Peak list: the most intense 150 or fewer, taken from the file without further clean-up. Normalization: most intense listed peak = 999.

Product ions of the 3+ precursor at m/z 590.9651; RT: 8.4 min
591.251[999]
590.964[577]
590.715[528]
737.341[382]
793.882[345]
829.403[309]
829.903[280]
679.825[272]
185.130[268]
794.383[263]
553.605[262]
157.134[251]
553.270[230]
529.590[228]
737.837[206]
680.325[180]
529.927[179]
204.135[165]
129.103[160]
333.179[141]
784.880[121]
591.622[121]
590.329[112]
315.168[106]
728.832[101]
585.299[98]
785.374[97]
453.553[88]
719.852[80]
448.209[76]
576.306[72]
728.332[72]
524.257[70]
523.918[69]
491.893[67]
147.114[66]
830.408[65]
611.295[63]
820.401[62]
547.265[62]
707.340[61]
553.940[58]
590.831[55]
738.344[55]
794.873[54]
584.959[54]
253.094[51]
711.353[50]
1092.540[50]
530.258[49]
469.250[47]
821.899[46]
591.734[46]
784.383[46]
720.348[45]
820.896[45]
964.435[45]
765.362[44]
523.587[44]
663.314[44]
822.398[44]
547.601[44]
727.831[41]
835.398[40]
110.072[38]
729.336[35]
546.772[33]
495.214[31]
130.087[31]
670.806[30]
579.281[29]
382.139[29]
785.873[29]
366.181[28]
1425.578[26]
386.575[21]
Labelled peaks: 110.072 imm(H), 129.103 y(1)-H2O, 130.087 y(1)-NH3, 147.114 y(1), 157.134 a(2), 185.130 b(2), 204.135 y(2), 253.094 internal-DH, 315.168 y(3)-H2O, 333.179 y(3), 366.181 internal-IDH, 382.139 internal-DHE, 448.209 y(4), 491.893 y(12)(3+), 529.590 y(13)(3+), 529.927 y(13)(3+) isotope, 530.258 y(13)(3+) 2nd isotope, 546.772 y(9)(2+), 553.270 y(14)(3+), 553.605 y(14)(3+) isotope, 553.940 y(14)(3+) 2nd isotope, 576.306 y(5), 584.959 precursor-H2O(3+), 585.299 precursor-NH3(3+), 590.964 precursor(3+), 611.295 y(10)(2+), 679.825 y(11)(2+), 680.325 y(11)(2+) isotope, 707.340 y(6), 711.353 b(12)-NH3(2+), 719.852 b(12)(2+), 720.348 b(12)(2+) isotope, 728.332 y(12)-H2O(2+), 728.832 y(12)-NH3(2+), 729.336 y(12)-NH3(2+) isotope, 737.341 y(12)(2+), 737.837 y(12)(2+) isotope, 738.344 y(12)(2+) 2nd isotope, 784.383 b(13)(2+), 784.880 y(13)-H2O(2+), 793.882 y(13)(2+), 794.383 y(13)(2+) isotope, 820.401 y(14)-H2O(2+), 820.896 y(14)-H2O(2+) isotope, 829.403 y(14)(2+), 829.903 y(14)(2+) isotope, 830.408 y(14)(2+) 2nd isotope, 835.398 y(7), 964.435 y(8), 1092.540 y(9)
Putative IDs:
#1 LAIDHEKEQMKDEGK (secure, 99%)
PTMs: none
Formula: C74H123N21O27S
Error: +6.6 ppm
Matched intensity: 70%
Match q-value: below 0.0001
Source protein: Recombination-associated protein RdgC (C3Y92_15500, A0A4P6HRP3)
Order not shown by the fragments: none

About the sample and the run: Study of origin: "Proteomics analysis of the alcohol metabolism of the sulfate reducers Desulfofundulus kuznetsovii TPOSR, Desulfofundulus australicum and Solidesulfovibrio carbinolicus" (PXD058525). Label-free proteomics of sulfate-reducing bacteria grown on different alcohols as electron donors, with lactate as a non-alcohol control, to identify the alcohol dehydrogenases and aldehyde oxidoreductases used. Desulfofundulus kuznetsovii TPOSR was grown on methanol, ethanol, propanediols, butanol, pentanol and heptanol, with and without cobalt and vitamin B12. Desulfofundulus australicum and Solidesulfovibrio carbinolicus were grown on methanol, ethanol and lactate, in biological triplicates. Conditions of this sample: material: cells; genotype: wild type; treatment: electron donor: ethanol; dose: 20 mM; medium: sulfate basal medium with cobalt and vitamin B12; time: mid-exponential phase. Protein cleavage by trypsin. The spectra come from Orbitrap Exploris 480, and fragmentation was by HCD.